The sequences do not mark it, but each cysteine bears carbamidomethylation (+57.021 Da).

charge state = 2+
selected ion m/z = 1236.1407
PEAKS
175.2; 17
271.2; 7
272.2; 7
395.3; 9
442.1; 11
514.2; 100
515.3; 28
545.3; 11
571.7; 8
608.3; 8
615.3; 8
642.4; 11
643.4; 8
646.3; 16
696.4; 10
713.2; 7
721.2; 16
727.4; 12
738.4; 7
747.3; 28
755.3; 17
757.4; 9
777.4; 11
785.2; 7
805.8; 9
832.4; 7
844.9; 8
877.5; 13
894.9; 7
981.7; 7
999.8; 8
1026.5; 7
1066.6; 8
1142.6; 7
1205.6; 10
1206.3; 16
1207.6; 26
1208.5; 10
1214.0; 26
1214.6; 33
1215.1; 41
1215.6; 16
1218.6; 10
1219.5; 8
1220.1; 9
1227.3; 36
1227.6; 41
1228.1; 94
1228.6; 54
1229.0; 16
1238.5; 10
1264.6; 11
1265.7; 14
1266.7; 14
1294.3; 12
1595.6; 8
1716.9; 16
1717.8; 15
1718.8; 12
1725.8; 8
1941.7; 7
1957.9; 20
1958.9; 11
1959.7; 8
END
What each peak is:
175.2 y1
545.3 y5
646.3 y6
747.3 y7
1716.9 y16
1957.9 y18
271.2 b2
514.2 b4
642.4 b5
755.3 b6
1595.6 b14
738.4 b6-17
727.4 a6
1066.6 a9
1207.6 y11 or b10
1264.6 y12 or b11
1227.6 parent-18^2+
1228.1 parent-17^2+
515.3 b4 M+1
1717.8 y16 M+1
1958.9 y18 M+1
Rank 1: NRQDQLPELIGTTEETTTGIVR - 99%
Modified residues: none
Precursor error: +0.2 ppm
Intensity explained: 47%
Species: Trichodesmium erythraeum
Measured neutral mass: 2470.267 Da

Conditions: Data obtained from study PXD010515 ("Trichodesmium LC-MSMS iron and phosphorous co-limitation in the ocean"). The biological material was derived from Trichodesmium erythraeum IMS101. Sample conditions: strain: IMS101. Peptides were produced with trypsin as the protease. Acquisition was done on Orbitrap Fusion. The fragment scans are low resolution (about ±0.5 m/z).